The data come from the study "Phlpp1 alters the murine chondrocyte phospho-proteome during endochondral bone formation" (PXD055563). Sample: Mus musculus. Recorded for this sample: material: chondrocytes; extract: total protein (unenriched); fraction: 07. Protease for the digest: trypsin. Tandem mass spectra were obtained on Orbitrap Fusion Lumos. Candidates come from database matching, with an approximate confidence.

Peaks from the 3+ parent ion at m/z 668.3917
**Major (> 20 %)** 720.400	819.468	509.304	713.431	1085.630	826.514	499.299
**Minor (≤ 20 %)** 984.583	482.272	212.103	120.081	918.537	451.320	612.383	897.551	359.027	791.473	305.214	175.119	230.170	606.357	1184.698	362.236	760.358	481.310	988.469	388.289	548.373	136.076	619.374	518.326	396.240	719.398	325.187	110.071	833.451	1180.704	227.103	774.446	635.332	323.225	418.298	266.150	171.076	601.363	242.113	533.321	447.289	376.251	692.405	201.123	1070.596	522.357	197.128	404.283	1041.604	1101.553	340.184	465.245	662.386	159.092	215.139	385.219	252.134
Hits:
  [TMTpro]-GFPNVVTSAITLPNIR | 99%
Molecular formula: C85[13C]7H152N22[15N]2O25 | Theoretical neutral mass: 2002.1536 Da | Cleavages seen: 13 of 15 | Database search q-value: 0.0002 | From protein: Proteoglycan 4 (Prg4, Q9JM99) | Position in protein: 995-1010 | Protein's organism: Mus musculus | Neutral mass: 2002.153 Da | Order not fixed by the main ion series: P13-I15
Assigned peaks:
* 720.40 = b4
* 819.47 = b5
* 509.30 = b2
* 713.43 = y6
* 1085.63 = y10
* 826.51 = y7
* 499.30 = y4
* 984.58 = y9
* 482.27 = y4-NH3
* 212.10 = internal PN
* 120.08 = Imm-F
* 918.54 = b6
* 612.38 = y5
* 897.55 = y8
* 791.47 = a5
* 305.21 = tag ion
* 175.12 = y1
* 606.36 = b3
* 1184.70 = y11
* 362.24 = b1
* 481.31 = a2
* 325.19 = internal LPN
* 692.41 = a4
* 201.12 = internal VT
* 197.13 = internal IT-H2O
* 662.39 = precursor-H2O³⁺
* 215.14 = internal IT
* 385.22 = y3-NH3